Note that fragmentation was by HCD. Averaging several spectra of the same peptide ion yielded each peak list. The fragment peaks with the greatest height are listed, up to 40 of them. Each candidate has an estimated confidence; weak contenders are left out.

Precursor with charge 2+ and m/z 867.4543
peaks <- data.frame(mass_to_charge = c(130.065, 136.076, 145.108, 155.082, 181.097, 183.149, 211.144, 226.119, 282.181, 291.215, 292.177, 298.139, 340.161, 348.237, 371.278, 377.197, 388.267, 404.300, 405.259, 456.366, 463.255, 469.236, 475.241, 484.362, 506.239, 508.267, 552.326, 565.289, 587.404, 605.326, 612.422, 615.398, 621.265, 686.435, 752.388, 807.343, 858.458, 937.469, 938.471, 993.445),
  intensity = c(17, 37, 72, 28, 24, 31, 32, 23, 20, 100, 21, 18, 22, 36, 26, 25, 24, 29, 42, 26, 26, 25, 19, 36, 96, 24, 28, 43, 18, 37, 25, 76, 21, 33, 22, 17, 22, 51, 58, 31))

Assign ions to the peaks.
- 145.108: whole tag
- 371.278: b2
- 377.197: y3
- 456.366: a3
- 484.362: b3
- 506.239: y4
- 612.422: b4
- 621.265: y5
- 807.343: y6
- 858.458: precursor-H2O 2+
- 993.445: y8

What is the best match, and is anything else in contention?
(itraq4)-LLIQESVWDEAMR
Estimated confidence: very high, 99%
Lower-ranked matches: none close

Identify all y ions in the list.
y3, y4, y5, y6 and y8.

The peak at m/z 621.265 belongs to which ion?
What appears at m/z 621.265 is y5, namely the last 5 residues (DEAMR), charge 1+.